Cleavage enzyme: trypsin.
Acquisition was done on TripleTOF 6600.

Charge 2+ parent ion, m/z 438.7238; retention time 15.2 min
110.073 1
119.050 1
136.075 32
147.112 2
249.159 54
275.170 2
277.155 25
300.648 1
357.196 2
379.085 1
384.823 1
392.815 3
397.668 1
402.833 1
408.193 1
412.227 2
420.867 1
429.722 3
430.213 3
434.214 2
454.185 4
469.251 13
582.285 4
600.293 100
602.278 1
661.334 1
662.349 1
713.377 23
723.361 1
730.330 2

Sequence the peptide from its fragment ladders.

The precursor m/z of 438.7238 at charge 2+ translates to a neutral mass of 875.433 Da.

y ladder as read from the C-terminus, with water plus a proton (19.018) as the base:
y1 147.112: +128.094 = K
y 275.170: +128.058 = a gap, perhaps Q, or A + G
y 412.227: +137.057 = H
y 469.251: +57.024 = G
y 600.293: +131.042 = M
y 713.377: +113.084 = L/I
Step from the final y ion to the whole peptide (MH+): 163.06 = Y

With a proton (1.007) as the starting point, the b ladder from the N-terminus reads:
b2 277.155: +276.148 = a gap, perhaps L/I + Y
b3 408.193: +131.038 = M
b5 602.278: +194.085 = a gap, perhaps G + H
b 730.330: +128.052 = a gap, perhaps Q, or A + G
How far from the last b ion to MH+ minus water? 128.10 = K

These steps get as far as YLMGH<gap 128.052>K, leaving the gaps open. Any L could be I.

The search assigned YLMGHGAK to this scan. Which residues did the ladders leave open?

128.052 = GA (calculated 128.059)
Total: 875.432 Da calculated, 875.433 Da from the precursor.

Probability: 0.99
Identified fragments: 147.112: y1+, 275.170: y3+, 412.227: y4+, 469.251: y5+, 600.293: y6+, 300.648: y6++, 713.377: y7+, 357.196: y7++, 277.155: b2+, 408.193: b3+, 602.278: b5+, 730.330: b7+, 249.159: a2+, 429.722: precursor-H2O++, 430.213: precursor-NH3++, 110.073: immonium H, 136.075: immonium Y